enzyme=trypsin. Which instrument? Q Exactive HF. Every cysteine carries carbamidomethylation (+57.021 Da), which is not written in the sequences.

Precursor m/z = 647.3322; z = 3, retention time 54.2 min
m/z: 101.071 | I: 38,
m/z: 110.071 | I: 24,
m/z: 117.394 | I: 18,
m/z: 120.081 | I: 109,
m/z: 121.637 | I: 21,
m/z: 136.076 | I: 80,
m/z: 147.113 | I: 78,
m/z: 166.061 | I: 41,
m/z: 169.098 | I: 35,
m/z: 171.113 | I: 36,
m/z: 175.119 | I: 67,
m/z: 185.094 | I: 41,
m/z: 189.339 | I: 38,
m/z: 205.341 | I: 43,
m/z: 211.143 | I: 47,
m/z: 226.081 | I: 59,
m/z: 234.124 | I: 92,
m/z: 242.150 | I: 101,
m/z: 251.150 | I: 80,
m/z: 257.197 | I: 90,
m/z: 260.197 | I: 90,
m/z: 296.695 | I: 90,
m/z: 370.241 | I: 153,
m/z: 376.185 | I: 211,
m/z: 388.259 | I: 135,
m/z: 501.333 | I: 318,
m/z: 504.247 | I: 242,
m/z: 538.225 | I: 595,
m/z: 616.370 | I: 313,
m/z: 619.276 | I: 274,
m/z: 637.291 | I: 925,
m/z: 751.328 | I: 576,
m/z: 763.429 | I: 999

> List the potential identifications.
IHGDDVNQNALFDIQIK
Est. probability: 99%

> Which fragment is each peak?
- 147.113: y1
- 260.197: y2
- 388.259: y3
- 501.333: y4
- 616.370: y5
- 763.429: y6
- 251.150: b2
- 538.225: b5
- 637.291: b6
- 751.328: b7
- 619.276: b6-H2O
- 242.150: internal IQ
- 376.185: internal LFD
- 504.247: internal FDIQ
- 101.071: imm Q
- 110.071: imm H
- 120.081: imm F

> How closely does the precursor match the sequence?
The error is -2.7 ppm relative to the theoretical m/z of 647.3339.

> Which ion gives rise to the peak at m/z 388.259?
m/z 388.259 represents y3, namely the last 3 residues (QIK), charge 1+.

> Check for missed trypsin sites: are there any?
Zero.

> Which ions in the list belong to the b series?
b2, b5, b6 and b7.